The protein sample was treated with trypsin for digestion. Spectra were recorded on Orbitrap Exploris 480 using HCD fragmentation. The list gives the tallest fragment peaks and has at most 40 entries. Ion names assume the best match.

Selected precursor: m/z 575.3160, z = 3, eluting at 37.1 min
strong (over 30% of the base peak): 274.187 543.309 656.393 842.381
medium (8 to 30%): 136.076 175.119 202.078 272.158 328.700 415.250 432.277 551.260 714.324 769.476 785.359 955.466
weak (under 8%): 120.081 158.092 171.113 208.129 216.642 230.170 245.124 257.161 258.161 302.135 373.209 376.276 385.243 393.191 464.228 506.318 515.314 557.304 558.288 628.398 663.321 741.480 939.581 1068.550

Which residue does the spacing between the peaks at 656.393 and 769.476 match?
The observed gap, 113.083, agrees with the residue mass of leucine or isoleucine (L/I), 113.084.

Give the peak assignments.
* 543.309 = b3
* 656.393 = b4
* 842.381 = y8
* 769.476 = b5
* 955.466 = y9
* 175.119 = y1
* 136.076 = imm Y
* 551.260 = y5
* 714.324 = y6
* 415.250 = b2
* 785.359 = y7
* 628.398 = a4
* 464.228 = y4
* 158.092 = y1-NH3
* 515.314 = a3
* 1068.550 = y10
* 245.124 = y2-NH3
* 230.170 = intact tag
* 741.480 = a5
* 939.581 = b7
* 171.113 = internal-LG
* 393.191 = y3

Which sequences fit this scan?
  (+229.16)-GQQLLLGAYSAMSR, very strong, 99%

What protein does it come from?
succinate dehydrogenase (EG352_12545, A0AAD0YW49, Chryseobacterium indologenes), residues 164 to 177; the same sequence is also encoded elsewhere (other genes: 4).